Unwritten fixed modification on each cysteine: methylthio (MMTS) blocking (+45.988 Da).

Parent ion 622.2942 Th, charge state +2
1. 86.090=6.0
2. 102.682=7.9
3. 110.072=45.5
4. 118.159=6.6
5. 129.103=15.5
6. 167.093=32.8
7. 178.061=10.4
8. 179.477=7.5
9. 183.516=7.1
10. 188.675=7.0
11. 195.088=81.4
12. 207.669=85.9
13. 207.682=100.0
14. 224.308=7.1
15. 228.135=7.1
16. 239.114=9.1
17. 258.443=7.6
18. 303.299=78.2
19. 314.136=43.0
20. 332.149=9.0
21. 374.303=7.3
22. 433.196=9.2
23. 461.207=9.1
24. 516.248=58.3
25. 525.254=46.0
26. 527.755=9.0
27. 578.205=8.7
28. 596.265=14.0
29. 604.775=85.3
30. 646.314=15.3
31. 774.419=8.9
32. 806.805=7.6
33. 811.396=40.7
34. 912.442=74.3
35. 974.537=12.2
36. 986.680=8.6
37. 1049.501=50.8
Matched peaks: 811.396 y6 | 912.442 y7 +T | 1049.501 y8 +H | 525.254 y8++ | 195.088 b2 +GH | 332.149 b3 +H | 433.196 b4 +T | 596.265 b5 +Y | 129.103 y1-H2O | 516.248 y8-H2O++ | 314.136 b3-H2O | 167.093 a2 | 239.114 int(HT) | 110.072 Imm-H
Peptide matches:
* GHHTYCVRPK, 90%
Monoisotopic mass: 1242.5750 Da
Precursor mass error: -0.9 ppm
Share of listed intensity explained: 51%
Bond coverage: 4 of 9
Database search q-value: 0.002
Precursor neutral mass: 1242.574 Da
Residues the ladder does not order: G1-H2, C6-K10

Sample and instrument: The material is from Mus musculus. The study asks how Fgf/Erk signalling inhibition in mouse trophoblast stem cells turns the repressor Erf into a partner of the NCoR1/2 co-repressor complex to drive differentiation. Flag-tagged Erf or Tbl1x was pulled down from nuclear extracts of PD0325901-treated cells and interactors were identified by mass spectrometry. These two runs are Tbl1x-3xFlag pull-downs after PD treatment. Experimental condition: strain: TSGFP trophoblast stem cell line; material: trophoblast stem cells; genotype: Tbl1x-3xFlag overexpression; treatment: PD0325901; dose: 3 µM; extract: anti-FLAG co-immunoprecipitation of nuclear extract, on-bead digest; method: Q Exactive HF. Digest: trypsin. The fragments were produced by HCD.